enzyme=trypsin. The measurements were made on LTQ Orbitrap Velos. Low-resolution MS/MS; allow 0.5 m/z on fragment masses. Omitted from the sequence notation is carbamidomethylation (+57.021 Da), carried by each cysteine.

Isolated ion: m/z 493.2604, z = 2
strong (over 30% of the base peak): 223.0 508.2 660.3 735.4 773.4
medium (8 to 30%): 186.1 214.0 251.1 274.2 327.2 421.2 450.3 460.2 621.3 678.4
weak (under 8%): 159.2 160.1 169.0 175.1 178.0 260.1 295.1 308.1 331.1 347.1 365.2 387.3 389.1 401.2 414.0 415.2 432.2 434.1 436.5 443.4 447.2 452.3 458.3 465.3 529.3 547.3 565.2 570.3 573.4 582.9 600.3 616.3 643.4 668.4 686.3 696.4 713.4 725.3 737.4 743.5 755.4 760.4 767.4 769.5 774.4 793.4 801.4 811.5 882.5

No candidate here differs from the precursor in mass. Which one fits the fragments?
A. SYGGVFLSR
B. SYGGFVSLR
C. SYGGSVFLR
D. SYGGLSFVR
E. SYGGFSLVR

(D)
Looking at matched b and y ions, we get 8 for A, 8 for B, 9 for C, 12 for D and 10 for E.

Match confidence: firm
Assignments:
175.1	y1
223.0	a2
251.1	b2
274.2	y2
308.1	b3
347.1	b4-H2O
365.2	b4
421.2	y3
460.2	b5-H2O
508.2	y4
547.3	b6-H2O
565.2	b6
621.3	y5
678.4	y6
735.4	y7
793.4	b8-H2O
811.5	b8